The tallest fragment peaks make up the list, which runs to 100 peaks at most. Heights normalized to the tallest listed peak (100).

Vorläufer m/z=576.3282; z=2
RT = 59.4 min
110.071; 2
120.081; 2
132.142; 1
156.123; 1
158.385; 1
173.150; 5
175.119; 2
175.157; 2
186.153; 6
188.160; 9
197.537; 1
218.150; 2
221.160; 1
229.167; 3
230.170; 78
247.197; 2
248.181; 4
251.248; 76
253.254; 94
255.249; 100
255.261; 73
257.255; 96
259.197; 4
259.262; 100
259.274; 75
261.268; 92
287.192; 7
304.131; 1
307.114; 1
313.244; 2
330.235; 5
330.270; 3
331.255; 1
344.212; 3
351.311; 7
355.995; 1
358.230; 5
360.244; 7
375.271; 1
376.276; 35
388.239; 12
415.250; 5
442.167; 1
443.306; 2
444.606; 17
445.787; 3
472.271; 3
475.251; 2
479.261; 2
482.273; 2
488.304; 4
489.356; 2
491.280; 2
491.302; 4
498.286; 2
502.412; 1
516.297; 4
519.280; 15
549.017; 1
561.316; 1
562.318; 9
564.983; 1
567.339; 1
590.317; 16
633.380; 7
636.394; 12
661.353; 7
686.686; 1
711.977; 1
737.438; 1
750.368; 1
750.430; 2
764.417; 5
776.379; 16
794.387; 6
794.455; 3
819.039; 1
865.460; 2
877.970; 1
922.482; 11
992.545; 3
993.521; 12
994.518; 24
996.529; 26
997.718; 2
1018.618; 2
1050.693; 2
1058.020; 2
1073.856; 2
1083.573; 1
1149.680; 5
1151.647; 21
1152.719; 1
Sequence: (+229.16)-GTMAADK(+229.16)
Reliability: 0.90
Mods: a TMT 6/10/11-plex tag on the N-terminus and a TMT 6/10/11-plex tag on K7
Backbone bonds with an ion: 6 of 6
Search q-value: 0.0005
Protein match: Peroxisomal multifunctional enzyme type 2 (MGAL_10B024221, A0A8B6HP91)
Neutral mass: 1150.642 Da
Order not shown by the fragments: none
Annotation: 230.170 = intact tag, 376.276 = y1, 1151.647 = prec, 590.317 = b4, 776.379 = b6, 519.280 = b3, 388.239 = b2, 562.318 = a4, 633.380 = y4, 287.192 = b1, 661.353 = b5, 360.244 = a2, 764.417 = y5, 491.302 = y2, 259.197 = a1, 491.280 = a3, 865.460 = y6

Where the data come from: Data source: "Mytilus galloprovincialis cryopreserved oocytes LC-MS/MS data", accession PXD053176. The sample originates from Mytilus galloprovincialis. Sample details: material: oocytes; multiplexed conditions: seawater control, DMSO 1.5 M, ethylene glycol 1.5 M, each cryoprotectant with flash freezing or monitored slow freezing; fraction: 4. The peptides come from proteins digested with trypsin. Which instrument? LTQ Orbitrap Elite.